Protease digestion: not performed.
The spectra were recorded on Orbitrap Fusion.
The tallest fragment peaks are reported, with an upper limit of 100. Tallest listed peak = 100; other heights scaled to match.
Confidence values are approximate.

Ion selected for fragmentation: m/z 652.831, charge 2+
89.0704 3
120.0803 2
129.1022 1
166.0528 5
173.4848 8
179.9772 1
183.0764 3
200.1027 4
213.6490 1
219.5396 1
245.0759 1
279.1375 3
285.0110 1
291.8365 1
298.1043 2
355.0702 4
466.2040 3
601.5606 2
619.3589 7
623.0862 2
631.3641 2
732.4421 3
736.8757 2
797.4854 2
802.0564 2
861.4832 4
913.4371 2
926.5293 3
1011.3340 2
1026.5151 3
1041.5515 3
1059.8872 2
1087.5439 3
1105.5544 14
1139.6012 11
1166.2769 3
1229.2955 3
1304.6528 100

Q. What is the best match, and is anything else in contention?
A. {"AQDEEIARLLM[+15.9949]": "99%"}

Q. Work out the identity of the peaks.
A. {"prec": 1304.65, "y9": 1105.55, "b10": 1139.60, "y5": 619.36, "y1": 166.05, "b2": 200.10, "y7": 861.48, "b9": 1026.52, "y9-CH4SO": 1041.55, "y6": 732.44, "b2-NH3": 183.08, "y2": 279.14, "y9-H2O": 1087.54, "y8-CH4SO": 926.53, "b8": 913.44, "y7-CH4SO": 797.49, "b3-NH3": 298.10}